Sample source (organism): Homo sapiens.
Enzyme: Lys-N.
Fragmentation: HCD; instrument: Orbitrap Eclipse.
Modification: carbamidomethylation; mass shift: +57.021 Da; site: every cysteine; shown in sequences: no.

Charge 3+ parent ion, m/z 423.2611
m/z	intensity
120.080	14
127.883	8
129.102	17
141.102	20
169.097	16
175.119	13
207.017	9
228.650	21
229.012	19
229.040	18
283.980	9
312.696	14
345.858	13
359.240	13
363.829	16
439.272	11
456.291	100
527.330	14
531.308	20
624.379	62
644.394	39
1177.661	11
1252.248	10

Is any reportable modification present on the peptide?
Modifications to report: none.

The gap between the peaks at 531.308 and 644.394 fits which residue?
The gap equals 113.086 and corresponds to leucine or isoleucine (L/I), which has a residue mass of 113.084.

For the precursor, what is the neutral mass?
Taking the proton mass 1.00728 off the m/z and then multiplying by 3 gives 1266.761 Da.

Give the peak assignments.
175.119	y1
359.240	y3
456.291	y4
228.650	y4 2+
527.330	y5
624.379	y6
312.696	y6 2+
531.308	b5
644.394	b6
439.272	y4-NH3
141.102	internal PA-CO
169.097	internal PA

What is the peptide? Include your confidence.
* KTTLSLPAPAIR, probability 99%

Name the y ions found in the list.
y1, y3, y4, y5 and y6.

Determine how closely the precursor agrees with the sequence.
Theoretical m/z 423.2626; mass error -3.5 ppm.